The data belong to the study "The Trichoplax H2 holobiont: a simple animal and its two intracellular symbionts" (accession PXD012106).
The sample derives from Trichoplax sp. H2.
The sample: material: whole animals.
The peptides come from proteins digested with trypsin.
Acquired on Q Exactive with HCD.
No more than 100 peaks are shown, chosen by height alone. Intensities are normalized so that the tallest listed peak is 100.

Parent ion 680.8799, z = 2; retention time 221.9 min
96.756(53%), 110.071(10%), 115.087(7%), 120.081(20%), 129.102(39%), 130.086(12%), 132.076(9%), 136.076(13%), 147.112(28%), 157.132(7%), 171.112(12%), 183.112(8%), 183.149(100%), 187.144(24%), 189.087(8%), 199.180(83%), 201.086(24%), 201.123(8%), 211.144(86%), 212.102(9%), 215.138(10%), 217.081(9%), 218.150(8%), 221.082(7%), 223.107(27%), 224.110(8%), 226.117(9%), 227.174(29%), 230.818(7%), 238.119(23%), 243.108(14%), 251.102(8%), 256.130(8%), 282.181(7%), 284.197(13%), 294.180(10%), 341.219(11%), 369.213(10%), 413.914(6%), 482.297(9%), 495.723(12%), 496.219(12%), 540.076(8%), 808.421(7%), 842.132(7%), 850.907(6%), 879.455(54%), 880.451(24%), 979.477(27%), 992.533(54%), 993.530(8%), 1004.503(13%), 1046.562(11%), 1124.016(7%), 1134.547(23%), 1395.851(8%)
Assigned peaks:
immonium F 120.08
y1-H2O 129.10
y1-NH3 130.09
y1 147.11
b3-H2O 238.12
b3 256.13
y2 294.18
a4 341.22
b4 369.21
b5 482.30
y7 808.42
y8 879.46
y8 iso1 880.45
y9 992.53
y9 iso1 993.53
Interpretation: ASPIIAADNTIFK [confident, 99%]
Modified residues: none | Formula: C62H101N15O19 | Cleavages seen: 6 of 12 | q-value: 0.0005 | Residues the ladder does not order: A1-P3, A7-I11